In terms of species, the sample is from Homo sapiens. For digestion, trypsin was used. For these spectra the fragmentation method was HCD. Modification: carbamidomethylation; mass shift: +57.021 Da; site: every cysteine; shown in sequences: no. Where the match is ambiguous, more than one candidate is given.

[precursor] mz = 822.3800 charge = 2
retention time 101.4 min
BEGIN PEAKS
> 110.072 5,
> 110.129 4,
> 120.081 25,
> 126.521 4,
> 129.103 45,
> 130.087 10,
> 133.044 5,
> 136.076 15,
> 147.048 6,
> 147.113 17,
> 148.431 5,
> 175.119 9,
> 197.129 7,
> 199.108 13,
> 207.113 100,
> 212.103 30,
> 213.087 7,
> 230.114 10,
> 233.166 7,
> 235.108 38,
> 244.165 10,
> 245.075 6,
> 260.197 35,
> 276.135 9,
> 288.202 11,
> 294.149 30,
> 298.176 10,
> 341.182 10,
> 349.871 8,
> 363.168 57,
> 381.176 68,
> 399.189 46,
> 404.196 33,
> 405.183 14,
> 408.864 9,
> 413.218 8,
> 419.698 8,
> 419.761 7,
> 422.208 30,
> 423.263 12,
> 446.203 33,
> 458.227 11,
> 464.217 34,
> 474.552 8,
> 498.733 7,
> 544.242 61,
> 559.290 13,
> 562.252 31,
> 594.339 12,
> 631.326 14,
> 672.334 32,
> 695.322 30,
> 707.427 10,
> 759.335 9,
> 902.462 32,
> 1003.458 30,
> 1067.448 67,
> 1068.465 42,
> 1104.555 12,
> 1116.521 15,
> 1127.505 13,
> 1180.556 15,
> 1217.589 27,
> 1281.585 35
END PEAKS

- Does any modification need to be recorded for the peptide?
  Yes, this peptide has oxidation on M12.

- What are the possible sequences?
  SFQTLDQECIQM(+15.99)K
ID confidence: 99%

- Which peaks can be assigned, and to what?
  207.113 (a2), 1067.448 (y8), 363.168 (b3), 129.103 (y1-18), 235.108 (b2), 1281.585 (y10), 464.217 (b4), 446.203 (b4-18), 404.196 (y3-18), 1003.458 (y8-64), 294.149 (y2), 422.208 (y3), 695.322 (y5), 1217.589 (y10-64), 120.081 (imm. F), 147.113 (y1), 631.326 (y5-64), 405.183 (y3-17), 559.290 (b5-18), 458.227 (internal-QTLD), 130.087 (y1-17), 133.044 (imm. C(cam))

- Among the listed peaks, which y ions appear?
  y1, y2, y3, y5, y8 and y10.

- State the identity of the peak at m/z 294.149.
  m/z: 294.149 | Ion: y2 | Description: the last 2 residues (MK), charge 1+